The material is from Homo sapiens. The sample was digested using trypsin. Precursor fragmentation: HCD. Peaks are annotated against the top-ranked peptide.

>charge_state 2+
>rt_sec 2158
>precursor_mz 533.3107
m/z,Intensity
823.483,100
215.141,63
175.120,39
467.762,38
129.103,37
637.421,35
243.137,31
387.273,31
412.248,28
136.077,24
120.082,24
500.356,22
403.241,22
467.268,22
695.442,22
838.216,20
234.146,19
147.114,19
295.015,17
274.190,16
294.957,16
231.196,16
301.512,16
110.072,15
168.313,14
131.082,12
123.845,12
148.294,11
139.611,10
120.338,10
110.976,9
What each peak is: y(1) 175.120 | y(2) 274.190 | y(3) 387.273 | y(4) 500.356 | y(5) 637.421 | y(7) 823.483 | y(7)++ 412.248 | b(2) 243.137 | y(7)-H2O++ 403.241 | y(8)-H2O++ 467.762 | a(2) 215.141 | immonium H 110.072
Proposed peptide: LQ(deam)EGHLLVR (almost certain, 99%)
Modified residues: deamidation on Q2; Formula: C47H80N14O14; Calculated mass: 1064.5978 Da; Error: +8.4 ppm; Organism: Homo sapiens; Observed mass: 1064.607 Da; Order not shown by the fragments: L1-Q2, E3-G4